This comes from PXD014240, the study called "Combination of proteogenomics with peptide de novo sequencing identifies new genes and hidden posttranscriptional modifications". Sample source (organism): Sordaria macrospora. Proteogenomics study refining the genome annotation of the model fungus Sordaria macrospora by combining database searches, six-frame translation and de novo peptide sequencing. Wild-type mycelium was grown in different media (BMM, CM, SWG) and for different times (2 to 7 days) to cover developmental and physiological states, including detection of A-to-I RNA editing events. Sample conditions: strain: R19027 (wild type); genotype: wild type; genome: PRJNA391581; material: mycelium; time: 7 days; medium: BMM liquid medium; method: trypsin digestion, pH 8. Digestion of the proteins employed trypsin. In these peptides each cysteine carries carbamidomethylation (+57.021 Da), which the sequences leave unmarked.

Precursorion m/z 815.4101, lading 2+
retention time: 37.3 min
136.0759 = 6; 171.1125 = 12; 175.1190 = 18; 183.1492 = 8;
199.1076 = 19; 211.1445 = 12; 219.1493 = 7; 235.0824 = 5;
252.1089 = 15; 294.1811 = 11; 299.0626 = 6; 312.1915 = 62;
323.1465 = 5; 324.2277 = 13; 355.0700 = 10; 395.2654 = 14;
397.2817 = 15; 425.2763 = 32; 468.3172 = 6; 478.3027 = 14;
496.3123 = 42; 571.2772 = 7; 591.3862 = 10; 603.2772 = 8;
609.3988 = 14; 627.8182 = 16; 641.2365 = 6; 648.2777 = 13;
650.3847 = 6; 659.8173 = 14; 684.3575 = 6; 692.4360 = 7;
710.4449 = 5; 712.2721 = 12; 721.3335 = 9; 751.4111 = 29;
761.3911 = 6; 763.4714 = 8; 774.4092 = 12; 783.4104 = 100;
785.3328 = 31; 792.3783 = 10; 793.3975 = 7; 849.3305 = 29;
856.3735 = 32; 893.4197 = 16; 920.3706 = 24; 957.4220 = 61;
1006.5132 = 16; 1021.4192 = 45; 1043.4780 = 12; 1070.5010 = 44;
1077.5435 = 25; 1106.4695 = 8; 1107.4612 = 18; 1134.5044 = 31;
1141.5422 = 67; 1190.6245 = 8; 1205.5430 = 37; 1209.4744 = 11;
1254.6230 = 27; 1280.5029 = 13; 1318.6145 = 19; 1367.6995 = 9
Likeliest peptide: TPIIALTAHAM(+15.99)M(+15.99)GDR
Estimated probability: 0.99
Also possible: nothing close
Mods: oxidation on M11 and oxidation on M12
Error: +2.6 ppm
Bond coverage: 10 of 14
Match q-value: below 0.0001
Source protein: histidine kinase (SMACR_00616, A0A8S8ZHC5)
Location: 1163-1177
Taxon: Sordaria macrospora
Neutral mass: 1628.806 Da
Order not fixed by the main ion series: T1-P2, M11-D14
Assignments: [(171.1125, "a2"), (175.1190, "y1"), (199.1076, "b2"), (294.1811, "b3-H2O"), (312.1915, "b3"), (324.2277, "internal-PII"), (395.2654, "internal-PIIA"), (397.2817, "a4"), (425.2763, "b4"), (468.3172, "a5"), (478.3027, "b5-H2O"), (496.3123, "b5"), (571.2772, "y11-CH4SO 2+"), (591.3862, "b6-H2O"), (603.2772, "y11 2+"), (609.3988, "b6"), (627.8182, "y12-CH4SO 2+"), (641.2365, "y5"), (648.2777, "y6-CH4SO"), (659.8173, "y12 2+"), (692.4360, "b7-H2O"), (710.4449, "b7"), (712.2721, "y6"), (763.4714, "b8-H2O"), (783.4104, "parent-CH4SO 2+"), (785.3328, "y7-CH4SO"), (849.3305, "y7"), (856.3735, "y8-CH4SO"), (920.3706, "y8"), (957.4220, "y9-CH4SO"), (1021.4192, "y9"), (1070.5010, "y10-CH4SO"), (1134.5044, "y10"), (1141.5422, "y11-CH4SO"), (1205.5430, "y11"), (1254.6230, "y12-CH4SO"), (1318.6145, "y12")]